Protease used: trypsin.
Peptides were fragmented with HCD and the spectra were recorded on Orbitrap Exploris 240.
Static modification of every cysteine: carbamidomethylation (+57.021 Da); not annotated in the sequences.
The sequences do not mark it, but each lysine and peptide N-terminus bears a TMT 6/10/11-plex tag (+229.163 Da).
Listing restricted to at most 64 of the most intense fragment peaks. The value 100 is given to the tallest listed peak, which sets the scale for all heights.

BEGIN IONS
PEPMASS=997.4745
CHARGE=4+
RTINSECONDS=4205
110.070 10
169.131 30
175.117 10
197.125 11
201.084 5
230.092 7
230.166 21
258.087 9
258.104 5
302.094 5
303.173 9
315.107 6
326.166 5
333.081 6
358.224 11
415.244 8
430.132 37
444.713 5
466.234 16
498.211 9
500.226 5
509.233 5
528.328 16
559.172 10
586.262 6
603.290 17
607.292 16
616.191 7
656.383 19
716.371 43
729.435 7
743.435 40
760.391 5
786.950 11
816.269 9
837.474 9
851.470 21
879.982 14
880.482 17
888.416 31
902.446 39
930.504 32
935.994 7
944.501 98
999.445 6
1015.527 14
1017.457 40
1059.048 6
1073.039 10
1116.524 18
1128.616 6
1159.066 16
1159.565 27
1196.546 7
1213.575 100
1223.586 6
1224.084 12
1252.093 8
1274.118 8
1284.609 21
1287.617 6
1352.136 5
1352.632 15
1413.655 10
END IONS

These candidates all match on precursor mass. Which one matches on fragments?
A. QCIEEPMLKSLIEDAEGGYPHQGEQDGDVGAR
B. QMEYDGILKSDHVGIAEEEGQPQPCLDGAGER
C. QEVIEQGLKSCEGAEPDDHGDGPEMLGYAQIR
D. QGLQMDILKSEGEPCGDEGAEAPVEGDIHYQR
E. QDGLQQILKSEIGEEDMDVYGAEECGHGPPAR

D, peptide QGLQMDILKSEGEPCGDEGAEAPVEGDIHYQR. The b and y ions that match come to 4 for A, 2 for B, 4 for C, 32 for D and 2 for E.

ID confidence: high
Marked peaks: 175.117 = y1; 303.173 = y2; 466.234 = y3; 603.290 = y4; 716.371 = y5; 888.416 = y7; 444.713 = y7++; 1017.457 = y8; 509.233 = y8++; 1116.524 = y9; 1213.575 = y10; 607.292 = y10++; 1284.609 = y11; 1413.655 = y12; 358.224 = b1; 415.244 = b2; 528.328 = b3; 656.383 = b4; 902.446 = b6; 1015.527 = b7; 1128.616 = b8; 743.435 = b9++; 786.950 = b10++; 851.470 = b11++; 879.982 = b12++; 944.501 = b13++; 1073.039 = b15++; 1159.066 = b17++; 1223.586 = b18++; 1252.093 = b19++; 1287.617 = b20++; 1352.136 = b21++; 586.262 = y4-NH3; 999.445 = y8-H2O; 500.226 = y8-H2O++; 1196.546 = y10-NH3; 935.994 = b13-NH3++; 169.131 = internal PV-CO; 197.125 = internal PV; 201.084 = internal AE; 230.092 = internal PC-CO; 258.087 = internal PC; 258.104 = internal EGA; 302.094 = internal GDE; 315.107 = internal PCG; 326.166 = internal PVE; 333.081 = internal CGD; 430.132 = internal PCGD; 498.211 = internal PVEGD; 559.172 = internal PCGDE; 616.191 = internal PCGDEG; 110.070 = H immonium; 230.166 = whole tag; 880.482 = b12++ isotope; 1159.565 = b17++ isotope; 1224.084 = b18++ isotope; 1352.632 = b21++ isotope